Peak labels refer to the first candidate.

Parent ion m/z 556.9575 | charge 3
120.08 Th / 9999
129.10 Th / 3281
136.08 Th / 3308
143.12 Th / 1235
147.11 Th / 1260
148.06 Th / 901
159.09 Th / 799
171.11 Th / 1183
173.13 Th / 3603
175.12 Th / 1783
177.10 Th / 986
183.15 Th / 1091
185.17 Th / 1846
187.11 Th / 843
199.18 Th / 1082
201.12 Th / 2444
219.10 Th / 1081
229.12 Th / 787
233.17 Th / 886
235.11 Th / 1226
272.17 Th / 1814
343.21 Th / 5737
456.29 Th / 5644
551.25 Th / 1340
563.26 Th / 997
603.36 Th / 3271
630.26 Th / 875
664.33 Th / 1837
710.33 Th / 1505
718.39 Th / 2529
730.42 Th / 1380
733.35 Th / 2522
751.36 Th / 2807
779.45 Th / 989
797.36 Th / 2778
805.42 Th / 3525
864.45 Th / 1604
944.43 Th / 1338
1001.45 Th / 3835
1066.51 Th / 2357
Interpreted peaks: 120.08 [Imm-F] | 136.08 [Imm-Y] | 173.13 [internal LS-CO] | 175.12 [y(1)+] | 201.12 [internal LS] | 272.17 [y(2)+] | 343.21 [y(3)+] | 456.29 [y(4)+] | 551.25 [b(5)+] | 603.36 [y(5)+] | 664.33 [b(6)+] | 718.39 [y(6)+] | 733.35 [b(7)-H2O+] | 751.36 [b(7)+] | 805.42 [y(7)+] | 864.45 [b(8)+] | 1066.51 [b(10)+]
Best hit: KGSDYLSLSDFIAPR
Estimated confidence: firm, 99%
Mods: none
Intensity explained: 64%
Observed mass: 1667.851 Da
Residues the ladder does not order: K1-Y5

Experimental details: Conditions of this sample: organism: mouse cecal microbiota; treatment: 100% U-13C glucose labelling; medium: deoxygenated M9 medium with 0.3 g/L sodium thioglycolate; setting: anaerobic incubation. Cleavage enzyme: trypsin. Fragment spectra were generated by HCD and measured on Orbitrap Fusion Lumos.